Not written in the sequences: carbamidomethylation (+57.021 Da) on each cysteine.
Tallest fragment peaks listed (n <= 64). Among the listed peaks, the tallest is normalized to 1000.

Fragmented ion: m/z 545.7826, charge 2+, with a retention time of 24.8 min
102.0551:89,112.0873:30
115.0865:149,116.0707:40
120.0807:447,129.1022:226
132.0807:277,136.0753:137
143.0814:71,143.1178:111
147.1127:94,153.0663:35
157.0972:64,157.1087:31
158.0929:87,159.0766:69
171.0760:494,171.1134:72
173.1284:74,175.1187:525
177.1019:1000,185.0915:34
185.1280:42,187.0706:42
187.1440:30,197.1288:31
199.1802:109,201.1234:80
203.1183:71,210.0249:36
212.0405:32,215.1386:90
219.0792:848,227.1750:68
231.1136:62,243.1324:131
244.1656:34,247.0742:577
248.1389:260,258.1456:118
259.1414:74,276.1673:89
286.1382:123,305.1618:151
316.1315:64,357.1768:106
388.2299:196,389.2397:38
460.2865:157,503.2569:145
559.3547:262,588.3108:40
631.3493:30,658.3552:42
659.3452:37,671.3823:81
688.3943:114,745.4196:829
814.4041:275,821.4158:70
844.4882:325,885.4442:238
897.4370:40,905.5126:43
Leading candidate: DMVGQ(deam)VAITR, secure
Formula: C45H79N13O16S | Calculated mass: 1089.5488 Da | Error: +1.7 ppm | Share of listed intensity explained: 40% | Cleavages seen: 7 of 9 | Protein's organism: Homo sapiens | Neutral mass: 1089.551 Da | Order taken from the database: D1-M2, A7-I8
Peak identities: 112.09 immonium R-NH3, 157.11 y1-H2O, 158.09 y1-NH3, 175.12 y1, 219.08 a2, 247.07 b2, 259.14 y2-NH3, 276.17 y2, 286.14 internal-VGQ(deam), 357.18 internal-GQ(deam)VA, 460.29 y4, 559.35 y5, 688.39 y6, 745.42 y7, 844.49 y8

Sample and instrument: The biological material was derived from Homo sapiens. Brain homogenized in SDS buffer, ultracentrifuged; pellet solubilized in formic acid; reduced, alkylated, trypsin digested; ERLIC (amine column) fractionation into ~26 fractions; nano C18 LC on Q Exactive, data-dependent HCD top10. Experimental condition: run type: fraction series; material: post-mortem brain tissue; clinical group: dementia; fraction: ERLIC fraction 05. Digestion protease: trypsin. Method used for fragmentation: HCD.